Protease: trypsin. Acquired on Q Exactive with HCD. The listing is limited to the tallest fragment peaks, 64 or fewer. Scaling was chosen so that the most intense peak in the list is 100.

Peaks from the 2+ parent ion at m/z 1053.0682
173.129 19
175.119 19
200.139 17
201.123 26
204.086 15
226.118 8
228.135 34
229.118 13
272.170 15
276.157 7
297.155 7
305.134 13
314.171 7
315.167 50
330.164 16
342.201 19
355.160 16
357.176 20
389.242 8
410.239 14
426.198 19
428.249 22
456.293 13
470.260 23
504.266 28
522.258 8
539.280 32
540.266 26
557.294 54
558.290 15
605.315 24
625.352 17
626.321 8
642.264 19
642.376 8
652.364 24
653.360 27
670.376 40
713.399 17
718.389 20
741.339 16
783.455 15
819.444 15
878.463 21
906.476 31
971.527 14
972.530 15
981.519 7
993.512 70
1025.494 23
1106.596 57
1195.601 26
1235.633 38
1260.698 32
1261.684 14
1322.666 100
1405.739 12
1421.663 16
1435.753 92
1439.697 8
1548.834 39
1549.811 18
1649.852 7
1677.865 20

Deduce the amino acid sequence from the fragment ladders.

For the precursor at m/z 1053.0682 in charge state 2+, the neutral mass is 2104.122 Da.

y series, C-terminal end first, starting from the mass of water plus a proton (19.018):
y2 276.157: +257.139 = a gap that may be E + K, or R + T (this step gives no order)
y3 389.242: +113.085 = L/I
y4 504.266: +115.024 = D
y5 605.315: +101.049 = T
y6 718.389: +113.074 = L/I
y7 819.444: +101.055 = T
y8 906.476: +87.032 = S
y9 993.512: +87.036 = S
y10 1106.596: +113.084 = L/I
y11 1235.633: +129.037 = E
y12 1322.666: +87.033 = S
y13 1435.753: +113.087 = L/I
y14 1548.834: +113.081 = L/I
y15 1677.865: +129.031 = E
From: last y ion; to: whole peptide (MH+); difference: 427.26 = an open gap

b ladder as read from the N-terminus, with a proton (1.007) as the base:
b2 201.123: +200.116 = a gap that may be L/I + S, or T + V (this step gives no order)
b3 315.167: +114.044 = N
b4 428.249: +113.082 = L/I
b5 557.294: +129.045 = E
b6 670.376: +113.082 = L/I
b7 783.455: +113.079 = L/I

From these steps alone: [gap 200.116]NLELLSELSSTLTDL[gap 257.139]. Read L as L or I.

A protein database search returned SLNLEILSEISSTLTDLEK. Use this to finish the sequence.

Gap 200.116 -> SL (200.116)
Gap 257.139 -> EK (257.138)
The whole peptide comes to 2104.115 Da, against 2104.122 measured.

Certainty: 0.99
Fragment assignments:
- a2, 173.129
- internal LN-CO, 200.139
- b2, 201.123
- internal LN, 228.135
- internal DL, 229.118
- y2, 276.157
- b3-H2O, 297.155
- b3, 315.167
- internal LSE, 330.164
- internal NLE, 357.176
- y3, 389.242
- b4-H2O, 410.239
- b4, 428.249
- internal LNLE, 470.260
- y4, 504.266
- b5-H2O, 539.280
- b5-NH3, 540.266
- b5, 557.294
- y5, 605.315
- b6-H2O, 652.364
- b6-NH3, 653.360
- b6, 670.376
- y6, 718.389
- b7, 783.455
- y7, 819.444
- y8, 906.476
- b9-H2O, 981.519
- y9, 993.512
- y10, 1106.596
- y11, 1235.633
- y12, 1322.666
- y13, 1435.753
- y14, 1548.834
- y15, 1677.865